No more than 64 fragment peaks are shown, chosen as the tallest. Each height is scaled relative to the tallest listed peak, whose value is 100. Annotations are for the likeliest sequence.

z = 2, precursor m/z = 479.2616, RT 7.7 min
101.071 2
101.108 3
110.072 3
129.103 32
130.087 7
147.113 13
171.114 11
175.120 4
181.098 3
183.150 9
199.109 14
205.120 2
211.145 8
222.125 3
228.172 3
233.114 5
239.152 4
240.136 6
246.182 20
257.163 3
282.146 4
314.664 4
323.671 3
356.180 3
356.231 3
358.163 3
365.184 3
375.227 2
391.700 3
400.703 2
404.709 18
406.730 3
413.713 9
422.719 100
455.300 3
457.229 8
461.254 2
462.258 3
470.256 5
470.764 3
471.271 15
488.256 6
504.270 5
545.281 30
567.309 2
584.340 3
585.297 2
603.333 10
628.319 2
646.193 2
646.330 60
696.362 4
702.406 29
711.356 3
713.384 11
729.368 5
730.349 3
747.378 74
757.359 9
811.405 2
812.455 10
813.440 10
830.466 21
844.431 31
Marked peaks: 175.120 is y(1) +R, 488.256 is y(4) +GQQ, 545.281 is y(5) +G, 646.330 is y(6) +T, 323.671 is y(6)^2, 747.378 is y(7) +T, 844.431 is y(8) +P, 422.719 is y(8)^2, 211.145 is b(2) +IP, 628.319 is y(6)-H2O, 314.664 is y(6)-H2O^2, 729.368 is y(7)-H2O, 730.349 is y(7)-NH3, 365.184 is y(7)-H2O^2, 413.713 is y(8)-H2O^2, 183.150 is a(2), 171.114 is PT-CO internal, 181.098 is PT-H2O internal, 199.109 is PT internal, 101.071 is imm. Q
Sequence: IPTTGGQQR (confidence 0.99)
Modifications: none
Calculated monoisotopic mass: 956.5039 Da
Mass error: +4.9 ppm
Intensity explained: 56%
Backbone bonds with an ion: 6 of 8
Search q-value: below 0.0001
Protein: Nitrate reductase, gamma subunit, putative (DVU_1290, Q72CJ3)
Position in protein: 59-67
Precursor neutral mass: 956.509 Da
Order not fixed by the main ion series: G6-Q8
Further peaks fit a co-eluting peptide: KQVVEEVK, 2+, precursor 479.78. Ions: 147.113 is y(1), 246.182 is y(2), 257.163 is b(2), 356.231 is b(3), 375.227 is y(3), 455.300 is b(4), 504.270 is y(4), 584.340 is b(5), 603.333 is y(5), 702.406 is y(6), 713.384 is b(6), 812.455 is b(7), 830.466 is y(7)

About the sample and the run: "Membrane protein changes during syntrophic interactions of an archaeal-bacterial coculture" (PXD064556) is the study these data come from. The study's record names Nitratidesulfovibrio vulgaris str. Hildenborough and Methanococcus maripaludis S2. The sample: material: whole cells; medium: CCMA medium, anaerobic, 37 °C; time: stationary phase. Protein cleavage by trypsin. Instrument: Orbitrap Exploris 480, HCD.